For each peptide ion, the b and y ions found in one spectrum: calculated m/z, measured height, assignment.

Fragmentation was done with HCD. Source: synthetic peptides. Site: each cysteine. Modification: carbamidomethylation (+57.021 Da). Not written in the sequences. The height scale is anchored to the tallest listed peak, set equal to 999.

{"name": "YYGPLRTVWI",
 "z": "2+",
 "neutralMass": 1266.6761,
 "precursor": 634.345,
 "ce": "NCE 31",
 "productMz": [1136.59, 1104.62, 950.51, 941.56, 884.54, 851.44, 750.39, 674.40, 442.77, 384.16, 327.13, 318.18, 132.10],
 "ab": [60, 140, 310, 999, 170, 80, 30, 60, 30, 50, 120, 190, 90],
 "label": ["b9", "y9", "b8", "y8", "y7", "b7", "b6", "y5", "y7++", "b3", "b2", "y2", "y1"]}

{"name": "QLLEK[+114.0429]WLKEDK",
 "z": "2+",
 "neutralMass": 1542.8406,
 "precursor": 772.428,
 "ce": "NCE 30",
 "productMz": [1302.71, 1282.72, 1189.62, 1060.58, 1025.58, 912.49, 818.44, 726.41, 708.40, 699.37, 651.86, 632.36, 595.31, 530.79, 519.28, 484.28, 391.18, 355.23, 262.14, 242.15, 147.11],
 "ab": [999, 120, 769, 699, 210, 100, 959, 110, 569, 190, 749, 699, 330, 250, 969, 100, 779, 340, 949, 619, 579],
 "label": ["y9", "b9", "y8", "y7", "b7", "b6", "y6", "b5", "y10++", "b10++", "y9++", "y5", "y8++", "y7++", "y4", "b4", "y3", "b3", "y2", "b2", "y1"]}

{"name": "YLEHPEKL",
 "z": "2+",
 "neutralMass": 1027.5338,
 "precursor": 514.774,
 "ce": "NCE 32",
 "productMz": [897.45, 865.48, 769.35, 752.39, 640.31, 623.35, 543.26, 486.29, 449.23, 433.24, 406.20, 389.24, 376.70, 312.18, 277.15, 260.20, 132.10],
 "ab": [130, 280, 120, 410, 40, 170, 240, 999, 30, 130, 40, 50, 60, 60, 260, 280, 160],
 "label": ["b7", "y7", "b6", "y6", "b5", "y5", "b4", "y4", "b7++", "y7++", "b3", "y3", "y6++", "y5++", "b2", "y2", "y1"]}

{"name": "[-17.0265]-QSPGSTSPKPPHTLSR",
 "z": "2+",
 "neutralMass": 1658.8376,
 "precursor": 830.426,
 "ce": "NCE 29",
 "productMz": [1485.73, 1220.67, 1184.57, 1119.63, 1047.51, 1032.59, 950.46, 935.54, 807.45, 731.39, 710.39, 654.36, 613.34, 610.84, 560.32, 516.80, 476.28, 440.18, 375.24, 353.15, 296.12, 262.15, 175.12],
 "ab": [10, 40, 20, 90, 20, 340, 30, 40, 999, 280, 90, 20, 20, 60, 80, 100, 50, 60, 40, 50, 20, 50, 60],
 "label": ["b15", "y11", "b12", "y10", "b11", "y9", "b10", "y8", "y7", "y14++", "y6", "y12++", "y5", "y11++", "y10++", "y9++", "y4", "b5", "y3", "b4", "b3", "y2", "y1"]}